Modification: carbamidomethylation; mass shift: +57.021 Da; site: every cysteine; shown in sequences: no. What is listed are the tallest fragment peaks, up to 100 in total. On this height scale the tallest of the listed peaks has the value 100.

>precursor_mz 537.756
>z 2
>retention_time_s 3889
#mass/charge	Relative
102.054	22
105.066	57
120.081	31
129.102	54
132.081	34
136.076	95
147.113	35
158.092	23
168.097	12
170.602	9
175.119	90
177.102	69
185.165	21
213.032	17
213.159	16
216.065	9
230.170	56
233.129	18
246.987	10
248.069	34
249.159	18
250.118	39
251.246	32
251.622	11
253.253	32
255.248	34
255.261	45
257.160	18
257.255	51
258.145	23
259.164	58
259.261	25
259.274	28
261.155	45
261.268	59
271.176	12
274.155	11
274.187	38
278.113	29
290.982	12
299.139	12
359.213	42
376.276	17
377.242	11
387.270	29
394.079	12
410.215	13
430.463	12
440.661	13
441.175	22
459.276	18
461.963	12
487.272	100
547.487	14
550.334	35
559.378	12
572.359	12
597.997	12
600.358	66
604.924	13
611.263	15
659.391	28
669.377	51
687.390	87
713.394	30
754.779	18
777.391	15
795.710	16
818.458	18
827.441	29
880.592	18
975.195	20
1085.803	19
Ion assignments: 136.08 imm. Y, 158.09 y1-NH3, 175.12 y1, 248.07 b2, 257.16 y2-NH3, 274.19 y2, 387.27 y3, 550.33 y4, 713.39 y5, 827.44 y6
Peptide: SCNYYIVR
Conf.: firm, 99%
Could also be: none
Modified residues: only the fixed ones | Calculated mass: 1073.4964 Da | Protein: protein-tyrosine-phosphatase (MGAL_10B000197, A0A8B6BWG4) | Position in protein: 56-63

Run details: Source species: Mytilus galloprovincialis. Sample conditions: run type: fraction series; material: hemocytes; tmt mix: 5 control and 5 Vibrio splendidus infected pools; fraction: high pH fraction 2. Proteolytic enzyme: trypsin. Spectrometer: LTQ Orbitrap Elite.